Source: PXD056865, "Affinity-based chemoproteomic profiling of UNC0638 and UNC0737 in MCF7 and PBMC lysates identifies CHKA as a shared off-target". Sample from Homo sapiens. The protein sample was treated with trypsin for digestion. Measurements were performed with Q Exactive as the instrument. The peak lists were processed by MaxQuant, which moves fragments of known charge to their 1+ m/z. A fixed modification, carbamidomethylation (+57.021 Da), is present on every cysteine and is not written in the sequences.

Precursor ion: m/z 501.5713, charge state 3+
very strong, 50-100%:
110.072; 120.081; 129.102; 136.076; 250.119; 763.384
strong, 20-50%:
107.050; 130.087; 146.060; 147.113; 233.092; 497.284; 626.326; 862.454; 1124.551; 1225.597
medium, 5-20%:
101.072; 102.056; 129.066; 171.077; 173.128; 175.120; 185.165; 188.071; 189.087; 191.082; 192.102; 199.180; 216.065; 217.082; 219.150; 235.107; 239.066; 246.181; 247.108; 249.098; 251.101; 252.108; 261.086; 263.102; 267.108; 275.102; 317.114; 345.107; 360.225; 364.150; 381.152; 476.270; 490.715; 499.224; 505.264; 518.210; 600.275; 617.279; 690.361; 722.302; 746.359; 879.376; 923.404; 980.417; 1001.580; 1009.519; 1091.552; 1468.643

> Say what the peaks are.
147.11 is y1, 246.18 is y2, 360.23 is y3, 497.28 is y4, 626.33 is y5, 763.38 is y6, 862.45 is y7, 1009.52 is y8, 505.26 is y8^2, 1124.55 is y9, 1225.60 is y10, 129.10 is y1-H2O, 130.09 is y1-NH3, 746.36 is y6-NH3, 261.09 is b2-NH3, 250.12 is a2, 189.09 is internal TD-CO, 217.08 is internal TD, 235.11 is internal DF-CO, 249.10 is internal HE-H2O, 252.11 is internal HN, 263.10 is internal DF, 267.11 is internal HE, 364.15 is internal TDF, 381.15 is internal EHN, 518.21 is internal HEHN, 102.06 is immonium E, 110.07 is immonium H, 120.08 is immonium F, 136.08 is immonium Y

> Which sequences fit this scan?
NYTDFVHEHNVK (secure, 99%)

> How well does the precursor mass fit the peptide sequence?
A theoretical m/z of 501.5723 puts the error at -1.9 ppm.